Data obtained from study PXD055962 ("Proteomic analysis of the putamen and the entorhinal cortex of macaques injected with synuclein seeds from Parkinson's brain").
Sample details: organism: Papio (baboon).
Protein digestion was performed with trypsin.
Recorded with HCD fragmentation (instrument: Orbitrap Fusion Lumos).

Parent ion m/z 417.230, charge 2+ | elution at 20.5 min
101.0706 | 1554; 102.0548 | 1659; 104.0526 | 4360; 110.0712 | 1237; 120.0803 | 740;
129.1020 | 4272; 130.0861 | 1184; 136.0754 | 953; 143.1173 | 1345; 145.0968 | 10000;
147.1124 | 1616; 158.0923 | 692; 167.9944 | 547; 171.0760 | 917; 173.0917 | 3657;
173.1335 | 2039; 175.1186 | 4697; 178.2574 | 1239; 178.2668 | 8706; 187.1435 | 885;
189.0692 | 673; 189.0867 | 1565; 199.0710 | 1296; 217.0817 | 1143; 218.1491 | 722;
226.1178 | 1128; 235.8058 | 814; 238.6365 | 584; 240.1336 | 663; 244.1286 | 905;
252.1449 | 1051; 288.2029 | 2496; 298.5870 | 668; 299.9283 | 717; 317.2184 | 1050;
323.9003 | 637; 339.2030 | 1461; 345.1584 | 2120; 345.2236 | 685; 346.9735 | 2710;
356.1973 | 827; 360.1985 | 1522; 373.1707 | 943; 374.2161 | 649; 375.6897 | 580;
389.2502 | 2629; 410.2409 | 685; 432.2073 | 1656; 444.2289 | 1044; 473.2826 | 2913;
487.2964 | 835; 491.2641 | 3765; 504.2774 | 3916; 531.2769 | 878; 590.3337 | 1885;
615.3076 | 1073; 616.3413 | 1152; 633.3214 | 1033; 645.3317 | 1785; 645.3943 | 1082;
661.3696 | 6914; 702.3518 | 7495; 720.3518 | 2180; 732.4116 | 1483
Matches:
1) TAAVC(pam)VAK - fairly confident
Theoretical neutral mass: 832.4477 Da
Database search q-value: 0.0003
Neutral mass: 832.445 Da
Residues whose order the peaks leave open: none
Ions assigned: y1+ at 147.1124, y2+ at 218.1491, y3+ at 317.2184, y4+ at 491.2641, y5+ at 590.3337, y6+ at 661.3696, y7+ at 732.4116, b2+ at 173.0917, b3+ at 244.1286, y1-H2O+ at 129.1020, y1-NH3+ at 130.0861, b3-H2O+ at 226.1178, a2+ at 145.0968, int(AVC(pam)) at 345.1584, int(AVC(pam)V) at 444.2289